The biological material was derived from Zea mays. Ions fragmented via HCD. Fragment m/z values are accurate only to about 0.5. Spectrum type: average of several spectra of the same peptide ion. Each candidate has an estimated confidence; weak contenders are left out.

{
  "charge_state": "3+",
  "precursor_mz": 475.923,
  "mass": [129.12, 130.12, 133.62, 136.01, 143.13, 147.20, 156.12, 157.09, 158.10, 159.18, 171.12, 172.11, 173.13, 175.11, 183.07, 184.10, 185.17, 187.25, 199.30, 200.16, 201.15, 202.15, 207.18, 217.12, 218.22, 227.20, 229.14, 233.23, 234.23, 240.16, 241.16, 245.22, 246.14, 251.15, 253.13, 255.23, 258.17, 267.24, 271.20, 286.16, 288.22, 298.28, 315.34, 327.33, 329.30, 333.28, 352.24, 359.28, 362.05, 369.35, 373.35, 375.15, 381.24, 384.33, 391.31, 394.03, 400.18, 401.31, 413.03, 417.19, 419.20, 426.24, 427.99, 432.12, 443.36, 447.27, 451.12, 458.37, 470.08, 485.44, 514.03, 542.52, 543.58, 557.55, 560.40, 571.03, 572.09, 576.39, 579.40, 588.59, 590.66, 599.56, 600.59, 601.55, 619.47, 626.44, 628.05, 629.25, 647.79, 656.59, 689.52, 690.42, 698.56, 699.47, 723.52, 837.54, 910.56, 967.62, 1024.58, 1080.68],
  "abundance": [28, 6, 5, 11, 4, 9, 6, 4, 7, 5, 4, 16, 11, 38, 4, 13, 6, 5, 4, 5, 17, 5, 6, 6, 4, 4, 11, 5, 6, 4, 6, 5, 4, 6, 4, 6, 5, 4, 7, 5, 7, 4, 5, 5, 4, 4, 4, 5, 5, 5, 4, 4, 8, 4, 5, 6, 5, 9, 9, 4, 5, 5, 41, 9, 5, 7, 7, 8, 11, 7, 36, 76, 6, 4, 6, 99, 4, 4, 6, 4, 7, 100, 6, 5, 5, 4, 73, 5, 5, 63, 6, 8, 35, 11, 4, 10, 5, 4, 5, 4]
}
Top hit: GGGGGGGGDRPSLLLR
ID confidence: 99%
Formula: C58H100N22O20; Explained intensity: 61%; Cleavages seen: 11 of 15; Order not shown by the fragments: G8-D9, P11-L13
What each peak is: [(158.10, "y1-NH3"), (172.11, "b3"), (175.11, "y1"), (201.15, "a4 or y3++"), (229.14, "b4"), (271.20, "y2-NH3"), (286.16, "b5"), (288.22, "y2"), (384.33, "y3-NH3"), (400.18, "b7"), (401.31, "y3"), (413.03, "b11++ or y13-H2O+++"), (427.99, "y7++"), (470.08, "precursor-H2O+++"), (514.03, "y9++"), (542.52, "y10++"), (571.03, "y11++"), (599.56, "y12++"), (628.05, "y13++"), (656.59, "y14++"), (698.56, "y6"), (699.47, "y6 iso1"), (837.54, "y7-NH3")]